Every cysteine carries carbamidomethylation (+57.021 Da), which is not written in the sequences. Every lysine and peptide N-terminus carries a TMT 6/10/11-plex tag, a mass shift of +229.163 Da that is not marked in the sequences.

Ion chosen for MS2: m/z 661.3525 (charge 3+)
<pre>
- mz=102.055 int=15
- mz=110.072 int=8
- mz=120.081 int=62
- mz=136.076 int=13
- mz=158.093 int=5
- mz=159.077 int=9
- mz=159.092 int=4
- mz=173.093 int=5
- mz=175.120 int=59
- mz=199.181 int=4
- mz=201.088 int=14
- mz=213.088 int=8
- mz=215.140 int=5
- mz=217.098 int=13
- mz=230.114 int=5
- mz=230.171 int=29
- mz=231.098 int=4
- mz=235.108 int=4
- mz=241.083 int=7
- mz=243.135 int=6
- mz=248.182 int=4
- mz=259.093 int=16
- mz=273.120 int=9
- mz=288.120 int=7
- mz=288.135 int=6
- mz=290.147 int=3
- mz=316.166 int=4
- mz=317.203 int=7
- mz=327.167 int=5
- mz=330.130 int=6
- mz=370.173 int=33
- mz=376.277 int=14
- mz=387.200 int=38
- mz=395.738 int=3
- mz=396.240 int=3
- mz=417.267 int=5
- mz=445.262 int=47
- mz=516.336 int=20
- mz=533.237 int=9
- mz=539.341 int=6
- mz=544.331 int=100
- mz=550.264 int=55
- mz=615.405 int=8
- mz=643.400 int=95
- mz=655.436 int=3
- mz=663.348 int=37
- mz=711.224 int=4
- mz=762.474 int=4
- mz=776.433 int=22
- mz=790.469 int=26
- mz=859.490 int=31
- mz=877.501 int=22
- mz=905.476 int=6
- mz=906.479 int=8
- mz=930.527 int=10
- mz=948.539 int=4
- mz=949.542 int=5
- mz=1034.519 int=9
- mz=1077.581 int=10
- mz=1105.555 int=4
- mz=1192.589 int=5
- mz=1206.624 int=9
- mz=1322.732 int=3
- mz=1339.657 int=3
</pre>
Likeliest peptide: SQVVFSAEELIYPDR - confident
Modifications: only the fixed ones | Calculated monoisotopic mass: 1981.0359 Da | Mass error: -0.1 ppm | Backbone bonds with an ion: 14 of 14 | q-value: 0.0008 | Source protein: Procollagen-lysine,2-oxoglutarate 5-dioxygenase 1 (PLOD1, Q02809) | Protein positions: 122-136 | Protein's organism: Homo sapiens | Order taken from the database: none
Annotation:
175.120	y1 +R
290.147	y2 +D
387.200	y3 +P
550.264	y4 +Y
663.348	y5 +I
776.433	y6 +L
905.476	y7 +E
1034.519	y8 +E
1105.555	y9 +A
1192.589	y10 +S
1339.657	y11 +F
317.203	b1 +S
445.262	b2 +Q
544.331	b3 +V
643.400	b4 +V
790.469	b5 +F
877.501	b6 +S
948.539	b7 +A
1077.581	b8 +E
1206.624	b9 +E
158.093	y1-NH3
273.120	y2-NH3
370.173	y3-NH3
533.237	y4-NH3
859.490	b6-H2O
930.527	b7-H2O
417.267	a2
516.336	a3
615.405	a4
762.474	a5
159.077	internal-SA
173.093	internal-AE-CO
201.088	internal-AE
213.088	internal-PD
215.140	internal-EL-CO
217.098	internal-FS-H2O
231.098	internal-EE-CO
235.108	internal-FS
241.083	internal-EE-H2O
243.135	internal-EL
259.093	internal-EE
288.120	internal-SAE
330.130	internal-AEE
102.055	imm. E
120.081	imm. F
136.076	imm. Y
230.171	whole tag
949.542	b7 isotope

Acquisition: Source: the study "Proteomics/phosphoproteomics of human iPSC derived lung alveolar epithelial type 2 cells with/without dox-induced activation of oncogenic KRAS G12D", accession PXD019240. Taxon: Homo sapiens. The sample: strain: iPSC line with NKX2-1 GFP and SFTPC tdTomato reporters; material: iPSC-derived alveolar epithelial type 2 cells; genotype: doxycycline-inducible KRAS G12D in AAVS1; extract: whole proteome; tmt mix: doxycycline vs vehicle. Peptides were generated by digestion with trypsin. MS used: Q Exactive HF-X. Multiply charged fragments may be listed at their singly charged m/z, since the data were charge-deconvoluted.